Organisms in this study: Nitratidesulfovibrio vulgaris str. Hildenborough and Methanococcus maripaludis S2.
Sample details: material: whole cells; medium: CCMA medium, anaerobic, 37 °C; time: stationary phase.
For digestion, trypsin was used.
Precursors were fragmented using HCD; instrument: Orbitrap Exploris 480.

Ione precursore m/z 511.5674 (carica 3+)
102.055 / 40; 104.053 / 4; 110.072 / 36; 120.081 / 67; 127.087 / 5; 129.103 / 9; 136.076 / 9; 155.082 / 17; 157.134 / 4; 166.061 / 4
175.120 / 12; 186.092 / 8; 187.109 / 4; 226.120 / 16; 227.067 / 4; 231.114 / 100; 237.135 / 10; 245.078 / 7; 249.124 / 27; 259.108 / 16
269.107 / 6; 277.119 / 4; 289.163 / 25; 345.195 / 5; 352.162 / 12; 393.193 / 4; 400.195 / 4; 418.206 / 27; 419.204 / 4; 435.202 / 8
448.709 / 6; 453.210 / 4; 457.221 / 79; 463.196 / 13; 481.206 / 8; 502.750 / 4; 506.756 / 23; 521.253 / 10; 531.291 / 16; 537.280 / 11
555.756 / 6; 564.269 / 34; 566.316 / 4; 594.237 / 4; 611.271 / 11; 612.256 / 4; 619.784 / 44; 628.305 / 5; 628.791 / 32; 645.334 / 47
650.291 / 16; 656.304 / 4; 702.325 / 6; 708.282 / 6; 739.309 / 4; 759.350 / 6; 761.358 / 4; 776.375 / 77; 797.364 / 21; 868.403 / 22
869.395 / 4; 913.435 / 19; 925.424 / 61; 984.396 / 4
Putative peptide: EFEDVHMNIENR (prob. 0.99)
Precursor mass error: +5.1 ppm
Intensity explained: 64%
Backbone bonds with an ion: 11 of 11
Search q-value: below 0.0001
Species: Nitratidesulfovibrio vulgaris
Neutral mass: 1531.680 Da
Peak assignments: 175.120 = y1 +R; 289.163 = y2 +N; 418.206 = y3 +E; 531.291 = y4 +I; 645.334 = y5 +N; 776.375 = y6 +M; 913.435 = y7 +H; 457.221 = y7++; 506.756 = y8++ +V; 564.269 = y9++ +D; 628.791 = y10++ +E; 702.325 = y11++ +F; 277.119 = b2 +EF; 400.195 = y3-H2O; 628.305 = y5-NH3; 759.350 = y6-NH3; 448.709 = y7-NH3++; 555.756 = y9-NH3++; 619.784 = y10-H2O++; 259.108 = b2-H2O; 739.309 = b6-H2O; 984.396 = b8-H2O; 102.055 = a1; 249.124 = a2; 227.067 = internal ED-H2O; 237.135 = internal VH; 245.078 = internal ED; 269.107 = internal HM; 352.162 = internal DVH; 481.206 = internal EDVH; 104.053 = imm(M); 110.072 = imm(H); 120.081 = imm(F)